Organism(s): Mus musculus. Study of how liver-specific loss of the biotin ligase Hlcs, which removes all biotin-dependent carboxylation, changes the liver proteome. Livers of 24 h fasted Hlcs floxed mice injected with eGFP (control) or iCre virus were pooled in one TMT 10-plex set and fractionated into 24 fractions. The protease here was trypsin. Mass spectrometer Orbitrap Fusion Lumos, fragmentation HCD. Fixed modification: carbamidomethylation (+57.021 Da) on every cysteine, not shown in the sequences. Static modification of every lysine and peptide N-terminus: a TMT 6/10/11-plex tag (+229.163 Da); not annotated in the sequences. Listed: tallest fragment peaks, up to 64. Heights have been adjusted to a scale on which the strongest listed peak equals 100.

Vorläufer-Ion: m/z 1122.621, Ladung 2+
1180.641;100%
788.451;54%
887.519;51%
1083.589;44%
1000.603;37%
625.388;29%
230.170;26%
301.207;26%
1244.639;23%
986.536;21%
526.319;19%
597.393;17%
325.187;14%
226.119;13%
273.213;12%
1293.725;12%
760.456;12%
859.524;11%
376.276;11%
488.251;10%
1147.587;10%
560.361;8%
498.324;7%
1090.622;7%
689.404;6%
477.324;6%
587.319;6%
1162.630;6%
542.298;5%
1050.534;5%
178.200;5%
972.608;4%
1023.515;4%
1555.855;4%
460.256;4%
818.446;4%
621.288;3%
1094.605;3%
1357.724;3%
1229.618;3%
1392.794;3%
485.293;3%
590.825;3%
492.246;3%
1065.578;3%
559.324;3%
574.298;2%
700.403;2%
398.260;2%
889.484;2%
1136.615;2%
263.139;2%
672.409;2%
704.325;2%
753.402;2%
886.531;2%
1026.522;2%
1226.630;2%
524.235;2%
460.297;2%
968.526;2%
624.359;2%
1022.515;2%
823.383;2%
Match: APQVYVLPPPAEEM(+15.99)TK (0.99)
Theoretical neutral mass: 2243.2277 Da
Bonds covered: 13 of 15
Observed mass: 2243.227 Da
Peaks accounted for: 226.119 -> internal-PQ; 230.170 -> cleaved tag; 263.139 -> internal-VY; 273.213 -> a1; 301.207 -> b1; 325.187 -> internal-PQV; 376.276 -> y1; 398.260 -> b2; 460.297 -> y2-NH3; 477.324 -> y2; 488.251 -> internal-PQVY; 492.246 -> internal-PPPAE; 498.324 -> a3; 524.235 -> internal-PPAEE; 526.319 -> b3; 542.298 -> y8-CH4SO^2+; 560.361 -> y3-CH4SO; 574.298 -> y8^2+; 587.319 -> internal-PQVYV; 597.393 -> a4; 621.288 -> internal-PPPAEE; 624.359 -> y3; 625.388 -> b4; 689.404 -> y4-CH4SO; 700.403 -> internal-PQVYVL; 753.402 -> y4; 760.456 -> a5; 788.451 -> b5; 818.446 -> y5-CH4SO; 859.524 -> a6; 887.519 -> b6; 889.484 -> y6-CH4SO; 972.608 -> a7; 986.536 -> y7-CH4SO; 1000.603 -> b7; 1050.534 -> y7; 1083.589 -> y8-CH4SO; 1090.622 -> prec-CH4SO^2+; 1147.587 -> y8; 1180.641 -> y9-CH4SO; 1226.630 -> y9-H2O; 1244.639 -> y9; 1293.725 -> y10-CH4SO; 1357.724 -> y10; 1392.794 -> y11-CH4SO; 1555.855 -> y12-CH4SO